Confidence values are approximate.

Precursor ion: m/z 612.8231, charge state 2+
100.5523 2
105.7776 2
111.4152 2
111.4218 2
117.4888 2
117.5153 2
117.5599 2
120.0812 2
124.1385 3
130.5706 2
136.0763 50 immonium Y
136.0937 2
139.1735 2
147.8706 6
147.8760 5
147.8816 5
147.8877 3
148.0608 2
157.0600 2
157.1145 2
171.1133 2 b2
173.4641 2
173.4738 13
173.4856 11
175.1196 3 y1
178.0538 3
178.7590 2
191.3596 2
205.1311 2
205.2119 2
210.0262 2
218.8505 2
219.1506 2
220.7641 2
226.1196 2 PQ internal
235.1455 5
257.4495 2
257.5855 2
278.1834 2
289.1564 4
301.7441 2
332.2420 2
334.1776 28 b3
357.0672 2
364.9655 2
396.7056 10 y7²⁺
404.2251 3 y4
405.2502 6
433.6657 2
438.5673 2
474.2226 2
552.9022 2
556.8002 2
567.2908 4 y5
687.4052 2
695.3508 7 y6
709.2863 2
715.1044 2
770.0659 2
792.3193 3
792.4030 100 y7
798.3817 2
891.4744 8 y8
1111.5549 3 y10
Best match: IGYVPQYTGAR - near certain, 99%
Modifications: none
Precursor error: +1.4 ppm
Cleavages seen: 8 of 10
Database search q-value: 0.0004
Protein match: Cation ABC transporter, ATP-binding protein, putative (DVU_1342, Q72CE1)
Order not shown by the fragments: T8-A10

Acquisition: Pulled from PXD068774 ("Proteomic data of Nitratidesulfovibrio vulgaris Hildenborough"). Source species: Nitratidesulfovibrio vulgaris str. Hildenborough. The sample: strain: Hildenborough DSM 644; material: whole cell pellet; treatment: no sulfamethoxazole; dose: 0 µM; medium: hydrogen, acetate, sulfate; time: day 31, late stationary phase; extract: tryptic digest of crude extract. Digestion protease: trypsin. Recorded with HCD fragmentation (instrument: Orbitrap Fusion).